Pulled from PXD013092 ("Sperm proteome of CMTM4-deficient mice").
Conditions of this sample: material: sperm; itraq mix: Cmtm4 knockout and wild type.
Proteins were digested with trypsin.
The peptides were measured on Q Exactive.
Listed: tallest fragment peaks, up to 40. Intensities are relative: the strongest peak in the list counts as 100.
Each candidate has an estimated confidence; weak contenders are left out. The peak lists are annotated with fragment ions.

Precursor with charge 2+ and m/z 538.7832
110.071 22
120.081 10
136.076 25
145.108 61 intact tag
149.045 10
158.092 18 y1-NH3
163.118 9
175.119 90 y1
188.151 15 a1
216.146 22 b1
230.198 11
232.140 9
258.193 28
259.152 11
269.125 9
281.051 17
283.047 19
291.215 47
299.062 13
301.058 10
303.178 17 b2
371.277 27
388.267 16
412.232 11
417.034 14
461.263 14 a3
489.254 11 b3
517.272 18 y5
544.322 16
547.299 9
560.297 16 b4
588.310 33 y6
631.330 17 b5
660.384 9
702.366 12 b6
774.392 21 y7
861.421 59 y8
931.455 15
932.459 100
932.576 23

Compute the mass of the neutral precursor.
Taking the proton mass 1.00728 off the m/z and then multiplying by 2 gives 1075.552 Da.

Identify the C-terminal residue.
R (arginine).

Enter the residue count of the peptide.
9 residues long.

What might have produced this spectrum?
(+144.10)-ASWAAAAER [0.99]